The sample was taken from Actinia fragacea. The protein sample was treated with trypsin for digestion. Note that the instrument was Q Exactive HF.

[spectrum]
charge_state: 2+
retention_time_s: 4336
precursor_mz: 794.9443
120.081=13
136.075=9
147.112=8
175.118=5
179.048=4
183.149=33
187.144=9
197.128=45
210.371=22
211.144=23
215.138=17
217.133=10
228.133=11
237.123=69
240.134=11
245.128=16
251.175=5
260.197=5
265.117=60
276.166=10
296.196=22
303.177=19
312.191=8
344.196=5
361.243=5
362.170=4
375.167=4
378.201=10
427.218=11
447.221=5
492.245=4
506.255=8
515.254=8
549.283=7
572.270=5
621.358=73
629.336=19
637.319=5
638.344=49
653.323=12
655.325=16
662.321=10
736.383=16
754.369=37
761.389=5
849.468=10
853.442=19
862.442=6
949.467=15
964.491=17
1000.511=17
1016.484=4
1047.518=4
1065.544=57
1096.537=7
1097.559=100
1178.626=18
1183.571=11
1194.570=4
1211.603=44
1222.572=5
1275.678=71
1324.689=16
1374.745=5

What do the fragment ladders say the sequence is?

Converting the precursor at m/z 794.9443 (2+) to neutral mass gives 1587.874 Da.

y series from the C-terminal end, starting value H2O + H+ (19.018):
y1 147.112: +128.094 = K
y2 260.197: +113.085 = L/I
y3 361.243: +101.046 = T
y5 621.358: +260.115 = a gap (could be L/I + M(+15.99), or P + Y, in either order)
y6 736.383: +115.025 = D
y7 849.468: +113.085 = L/I
y8 964.491: +115.023 = D
y9 1065.544: +101.053 = T
y10 1178.626: +113.082 = L/I
y11 1275.678: +97.052 = P
y12 1374.745: +99.067 = V
From: last y ion; to: whole peptide (MH+); difference: 214.14 = a gap (could be L/I + T, in either order)

From these steps alone: <214.14>VPLTDLD<260.115>TLK. L is written for L/I.

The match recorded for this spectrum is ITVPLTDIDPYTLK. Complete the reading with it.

214.14: IT, 214.132 by calculation
260.115: PY, 260.116 by calculation
Calculated mass 1587.876 Da; observed 1587.874 Da.

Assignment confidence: very strong
Interpreted peaks: 136.075 (imm. Y) | 147.112 (y_1) | 187.144 (a_2) | 197.128 (b_2-H2O) | 215.138 (b_2) | 260.197 (y_2) | 296.196 (b_3-H2O) | 312.191 (PLT internal) | 361.243 (y_3) | 362.170 (PYT internal) | 378.201 (YTL internal) | 427.218 (PLTD internal) | 621.358 (y_5) | 629.336 (y_11-H2O++) | 638.344 (y_11++) | 655.325 (PLTDID internal) | 736.383 (y_6) | 849.468 (y_7) | 964.491 (y_8) | 1065.544 (y_9) | 1178.626 (y_10) | 1275.678 (y_11) | 1374.745 (y_12)
Apparently also in the isolation window: GTVFSFSTVFPDQR, 2+, precursor 794.39. Ions: 175.118 (y_1) | 303.177 (y_2) | 492.245 (b_5) | 515.254 (y_4) | 662.321 (y_5) | 761.389 (y_6) | 862.442 (y_7) | 949.467 (y_8) | 1096.537 (y_9) | 1183.571 (y_10)